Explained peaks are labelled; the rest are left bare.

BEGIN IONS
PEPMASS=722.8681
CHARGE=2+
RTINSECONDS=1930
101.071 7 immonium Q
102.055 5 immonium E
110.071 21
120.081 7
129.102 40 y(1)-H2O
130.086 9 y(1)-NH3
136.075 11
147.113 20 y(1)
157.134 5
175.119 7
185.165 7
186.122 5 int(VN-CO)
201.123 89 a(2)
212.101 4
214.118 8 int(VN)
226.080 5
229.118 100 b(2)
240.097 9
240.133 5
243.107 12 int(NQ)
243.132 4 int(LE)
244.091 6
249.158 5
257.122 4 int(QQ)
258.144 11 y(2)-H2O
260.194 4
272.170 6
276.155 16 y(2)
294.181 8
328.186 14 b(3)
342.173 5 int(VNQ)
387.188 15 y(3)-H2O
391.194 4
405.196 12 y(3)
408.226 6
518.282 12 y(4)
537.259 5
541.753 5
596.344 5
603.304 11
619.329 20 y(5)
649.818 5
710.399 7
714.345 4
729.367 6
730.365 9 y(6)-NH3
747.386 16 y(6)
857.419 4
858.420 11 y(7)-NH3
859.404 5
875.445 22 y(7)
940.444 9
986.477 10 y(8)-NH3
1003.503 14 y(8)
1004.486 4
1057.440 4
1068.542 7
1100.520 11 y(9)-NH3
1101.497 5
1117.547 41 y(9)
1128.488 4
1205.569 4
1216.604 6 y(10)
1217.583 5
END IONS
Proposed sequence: DLVNQQQTLEEK, probability 99%
Modified residues: none; Calculated mass: 1443.7205 Da; Precursor mass error: +0.8 ppm; Explained intensity: 71%; Species: Homo sapiens; Measured neutral mass: 1443.722 Da; Order not shown by the fragments: D1-L2

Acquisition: Species of origin: Homo sapiens. Recorded for this sample: material: ejaculated spermatozoa. Frag. method: HCD.